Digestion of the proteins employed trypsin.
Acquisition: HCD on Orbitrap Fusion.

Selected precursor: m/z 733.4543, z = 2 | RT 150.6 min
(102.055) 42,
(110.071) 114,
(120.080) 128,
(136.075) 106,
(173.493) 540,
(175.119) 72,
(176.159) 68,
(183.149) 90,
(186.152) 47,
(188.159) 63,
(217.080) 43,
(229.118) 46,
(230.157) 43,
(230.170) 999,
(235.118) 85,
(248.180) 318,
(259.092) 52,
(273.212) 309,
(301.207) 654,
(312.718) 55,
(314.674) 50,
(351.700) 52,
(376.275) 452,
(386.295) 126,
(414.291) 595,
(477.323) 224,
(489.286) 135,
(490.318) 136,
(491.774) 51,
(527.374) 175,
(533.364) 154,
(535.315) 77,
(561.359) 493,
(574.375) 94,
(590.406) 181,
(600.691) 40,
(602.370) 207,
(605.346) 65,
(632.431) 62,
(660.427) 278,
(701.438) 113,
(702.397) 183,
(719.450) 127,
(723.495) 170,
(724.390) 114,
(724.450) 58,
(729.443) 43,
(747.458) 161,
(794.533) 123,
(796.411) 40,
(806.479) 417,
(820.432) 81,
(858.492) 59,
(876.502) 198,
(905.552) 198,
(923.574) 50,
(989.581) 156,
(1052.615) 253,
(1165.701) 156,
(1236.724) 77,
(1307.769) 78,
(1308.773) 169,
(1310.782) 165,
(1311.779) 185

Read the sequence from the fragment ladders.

Precursor neutral mass is 1464.894 Da (m/z 733.4543, charge state 2+).

For the y series, read from the C-terminus and start from water plus a proton (19.018):
y1 376.275: +357.257 = K(+229.16)
y2 477.323: +101.048 = T
y3 590.406: +113.083 = L/I
y4 719.450: +129.044 = E
y5 806.479: +87.029 = S
y6 905.552: +99.073 = V
y7 1052.615: +147.063 = F
y8 1165.701: +113.086 = L/I
From the end of the y ladder to the whole peptide (MH+): 300.20 = A with the terminal +229.16

b series, read from the N-terminus, beginning at a proton (1.007):
b1 301.207: +300.200 = A with the terminal +229.16
b2 414.291: +113.084 = L/I
b3 561.359: +147.068 = F
b4 660.427: +99.068 = V
b5 747.458: +87.031 = S
b6 876.502: +129.044 = E
b7 989.581: +113.079 = L/I
The last b ion falls 458.31 short of MH+ minus water, which corresponds to a gap that may be K(+229.16) + T (this step gives no order)

The match is the peptide [TMT6plex]-ALFVSELTK[TMT6plex]. Its calculated mass is 1464.896 Da. The masses do not tell L from I, so that choice is not read from the ladders.

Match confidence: almost certain, 99%
Peaks accounted for: 230.170 = tag ion, 301.207 = b1, 414.291 = b2, 561.359 = b3, 376.275 = y1, 806.479 = y5, 273.212 = a1, 660.427 = b4, 1052.615 = y7, 477.323 = y2, 876.502 = b6, 905.552 = y6, 590.406 = y3, 747.458 = b5, 989.581 = b7, 1165.701 = y8, 533.364 = a3, 120.080 = immonium F, 719.450 = y4, 386.295 = a2, 701.438 = y4-18, 632.431 = a4, 858.492 = b6-18, 724.450 = parent-18^2, 729.443 = b5-18, 217.080 = int SE, 102.055 = immonium E